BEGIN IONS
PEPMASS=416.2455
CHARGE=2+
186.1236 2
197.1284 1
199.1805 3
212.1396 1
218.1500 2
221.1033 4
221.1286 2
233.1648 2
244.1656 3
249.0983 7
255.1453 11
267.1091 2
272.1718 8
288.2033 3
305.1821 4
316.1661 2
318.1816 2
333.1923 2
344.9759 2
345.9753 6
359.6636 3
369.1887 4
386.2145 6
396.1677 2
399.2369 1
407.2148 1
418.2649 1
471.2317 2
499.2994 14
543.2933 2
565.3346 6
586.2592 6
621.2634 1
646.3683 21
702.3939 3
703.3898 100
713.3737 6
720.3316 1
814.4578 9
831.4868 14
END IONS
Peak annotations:
y2 +PR 272.17
y3 +N 386.21
y4 +I 499.30
y5 +F 646.37
y6 +G 703.39
b2 +KG 186.12
b3 +F 333.19
y2-NH3 255.15
y3-NH3 369.19
b3-NH3 316.17
b5-NH3 543.29
precursor 831.49
int(GFI) 318.18
Candidates, best first:
1. KGFINPR | 99%
Modified residues: none
Elemental formula: C38H62N12O9
Theoretical neutral mass: 830.4763 Da
Error: +0.2 ppm
Explained intensity: 69%
Cleavages seen: 5 of 6
Source protein: Protein SPA2 (SPA2, P23201)
Observed mass: 830.476 Da
Order not shown by the fragments: P6-R7

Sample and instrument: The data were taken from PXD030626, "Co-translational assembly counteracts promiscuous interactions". Derived from Saccharomyces cerevisiae. The sample: material: affinity pull-down eluate. Protease used: trypsin. The peptides were measured on Orbitrap Fusion Lumos. The peak lists were processed by MaxQuant, which moves fragments of known charge to their 1+ m/z.